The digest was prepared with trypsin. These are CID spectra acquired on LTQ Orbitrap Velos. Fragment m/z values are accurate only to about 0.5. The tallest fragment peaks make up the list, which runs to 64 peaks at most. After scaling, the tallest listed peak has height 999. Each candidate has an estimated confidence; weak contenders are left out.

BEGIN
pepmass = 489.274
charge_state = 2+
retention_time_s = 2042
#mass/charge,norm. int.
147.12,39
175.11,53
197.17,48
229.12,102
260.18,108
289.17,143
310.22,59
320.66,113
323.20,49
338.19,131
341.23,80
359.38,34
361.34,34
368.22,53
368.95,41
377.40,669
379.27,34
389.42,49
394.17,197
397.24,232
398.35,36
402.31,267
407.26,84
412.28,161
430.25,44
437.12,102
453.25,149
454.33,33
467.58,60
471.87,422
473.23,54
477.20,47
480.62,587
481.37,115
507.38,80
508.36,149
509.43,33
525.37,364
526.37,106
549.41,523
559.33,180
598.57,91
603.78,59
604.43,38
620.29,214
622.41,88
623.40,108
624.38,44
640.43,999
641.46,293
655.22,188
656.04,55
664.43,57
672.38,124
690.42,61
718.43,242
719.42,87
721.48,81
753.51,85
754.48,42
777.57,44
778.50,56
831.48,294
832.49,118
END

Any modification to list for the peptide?
Yes, specifically cyclisation to pyroglutamate on the N-terminus.

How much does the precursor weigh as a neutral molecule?
Neutral mass: 976.533 Da; formula: (m/z − 1.00728) × 2.

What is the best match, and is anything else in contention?
[Gln->pyro-Glu]-QIIDQHLK (prob. 99%)

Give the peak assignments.
147.12 -> y1+; 260.18 -> y2+; 397.24 -> y3+; 525.37 -> y4+; 640.43 -> y5+; 320.66 -> y5++; 753.51 -> y6+; 377.40 -> y6++; 338.19 -> b3+; 453.25 -> b4+; 718.43 -> b6+; 831.48 -> b7+; 379.27 -> y3-H2O+; 507.38 -> y4-H2O+; 508.36 -> y4-NH3+; 622.41 -> y5-H2O+; 623.40 -> y5-NH3+; 197.17 -> a2+; 310.22 -> a3+; 690.42 -> a6+; 480.62 -> prec-H2O++; 398.35 -> y3+ isotope; 454.33 -> b4+ isotope; 509.43 -> y4-NH3+ isotope; 526.37 -> y4+ isotope; 624.38 -> y5-NH3+ isotope; 641.46 -> y5+ isotope; 719.42 -> b6+ isotope; 754.48 -> y6+ isotope; 832.49 -> b7+ isotope